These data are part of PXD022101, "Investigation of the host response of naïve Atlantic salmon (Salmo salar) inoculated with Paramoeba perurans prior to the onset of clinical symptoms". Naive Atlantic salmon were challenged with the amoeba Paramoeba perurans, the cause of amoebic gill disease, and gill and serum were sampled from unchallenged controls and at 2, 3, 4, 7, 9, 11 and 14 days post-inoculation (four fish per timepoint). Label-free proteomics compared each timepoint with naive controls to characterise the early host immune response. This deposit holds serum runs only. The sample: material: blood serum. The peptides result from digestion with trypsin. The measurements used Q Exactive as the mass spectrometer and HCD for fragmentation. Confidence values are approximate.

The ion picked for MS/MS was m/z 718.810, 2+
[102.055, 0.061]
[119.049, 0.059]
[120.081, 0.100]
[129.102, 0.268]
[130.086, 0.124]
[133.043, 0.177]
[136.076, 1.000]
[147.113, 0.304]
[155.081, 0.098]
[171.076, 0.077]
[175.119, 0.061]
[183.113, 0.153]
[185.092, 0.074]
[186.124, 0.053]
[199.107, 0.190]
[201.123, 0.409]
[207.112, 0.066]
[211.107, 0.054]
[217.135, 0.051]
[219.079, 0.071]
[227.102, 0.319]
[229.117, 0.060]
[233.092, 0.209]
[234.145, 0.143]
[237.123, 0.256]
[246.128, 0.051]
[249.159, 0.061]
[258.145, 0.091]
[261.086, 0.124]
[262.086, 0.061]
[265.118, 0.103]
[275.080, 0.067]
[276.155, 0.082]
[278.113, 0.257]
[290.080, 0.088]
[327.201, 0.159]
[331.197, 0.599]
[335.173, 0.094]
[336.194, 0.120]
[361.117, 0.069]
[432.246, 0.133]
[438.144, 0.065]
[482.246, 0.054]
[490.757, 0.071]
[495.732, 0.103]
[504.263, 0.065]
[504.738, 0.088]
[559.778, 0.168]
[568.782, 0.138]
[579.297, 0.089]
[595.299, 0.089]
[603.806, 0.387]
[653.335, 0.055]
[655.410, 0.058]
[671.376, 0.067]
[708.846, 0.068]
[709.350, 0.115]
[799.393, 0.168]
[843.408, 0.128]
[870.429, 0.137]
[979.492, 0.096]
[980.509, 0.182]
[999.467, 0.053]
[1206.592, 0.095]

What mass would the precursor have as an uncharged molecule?
The calculation (m/z − 1.00728) × 2 returns 1435.605 Da.

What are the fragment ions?
  147.113 y1
  234.145 y2
  331.197 y3
  432.246 y4
  595.299 y5
  799.393 y7
  870.429 y8
  999.467 y9
  278.113 b2
  438.144 b3
  129.102 y1-H2O
  130.086 y1-NH3
  261.086 b2-NH3
  361.117 int. C[+57.0215]EA
  102.055 Imm-E
  120.081 Imm-F
  133.043 Imm-C(cam)
  136.076 Imm-Y

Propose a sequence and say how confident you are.
  YNC[+57.0215]EAGFYTPSK (0.99)

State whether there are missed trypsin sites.
Missed sites: 0.

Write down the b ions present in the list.
b2 and b3.

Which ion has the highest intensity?
The ion observed at m/z 136.076 is Imm-Y. It represents the immonium ion of tyrosine.

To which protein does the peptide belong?
Natterin-3 (LOC106580260, A0A1S3NMU0), residues 118 to 129.